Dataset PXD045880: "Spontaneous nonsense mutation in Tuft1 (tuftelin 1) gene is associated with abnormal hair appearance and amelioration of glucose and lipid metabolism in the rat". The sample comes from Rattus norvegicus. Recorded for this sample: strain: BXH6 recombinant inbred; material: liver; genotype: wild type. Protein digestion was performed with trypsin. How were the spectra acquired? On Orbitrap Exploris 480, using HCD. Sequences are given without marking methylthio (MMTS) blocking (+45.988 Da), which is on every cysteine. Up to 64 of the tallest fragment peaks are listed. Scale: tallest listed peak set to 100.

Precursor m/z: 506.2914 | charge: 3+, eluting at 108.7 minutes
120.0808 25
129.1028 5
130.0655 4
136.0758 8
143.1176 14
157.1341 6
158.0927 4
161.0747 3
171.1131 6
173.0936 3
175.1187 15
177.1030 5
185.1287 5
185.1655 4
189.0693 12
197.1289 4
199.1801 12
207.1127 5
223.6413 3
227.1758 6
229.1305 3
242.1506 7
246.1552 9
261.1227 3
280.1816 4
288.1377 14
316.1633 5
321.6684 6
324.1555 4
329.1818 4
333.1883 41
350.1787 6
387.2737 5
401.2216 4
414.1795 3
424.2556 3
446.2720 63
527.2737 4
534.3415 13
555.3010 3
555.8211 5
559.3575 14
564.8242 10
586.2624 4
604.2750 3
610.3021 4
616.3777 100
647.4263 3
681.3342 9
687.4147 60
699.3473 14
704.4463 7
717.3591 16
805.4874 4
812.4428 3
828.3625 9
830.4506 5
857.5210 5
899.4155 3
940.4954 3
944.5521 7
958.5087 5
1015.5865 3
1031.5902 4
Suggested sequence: MGVITASGLAGLLSAR - 0.99
Formula: C65H117N19O20S
Monoisotopic mass: 1515.8443 Da
Bonds covered: 14 of 15
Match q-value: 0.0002
Observed mass: 1515.852 Da
Explained peaks: 175.1187 y1 | 246.1552 y2 | 333.1883 y3 | 446.2720 y4 | 223.6413 y4^2+ | 559.3575 y5 | 280.1816 y5^2+ | 616.3777 y6 | 687.4147 y7 | 857.5210 y9 | 944.5521 y10 | 1015.5865 y11 | 189.0693 b2 | 288.1377 b3 | 401.2216 b4 | 717.3591 b8 | 830.4506 b9 | 958.5087 b11 | 158.0927 y1-NH3 | 229.1305 y2-NH3 | 316.1633 y3-NH3 | 555.3010 b6-H2O | 699.3473 b8-H2O | 940.4954 b11-H2O | 161.0747 a2 | 143.1176 int GL-CO | 157.1341 int LA-CO | 171.1131 int GL | 173.0936 int TA | 185.1287 int LA | 199.1801 int LL-CO | 227.1758 int LL | 242.1506 int GLA | 329.1818 int ASGL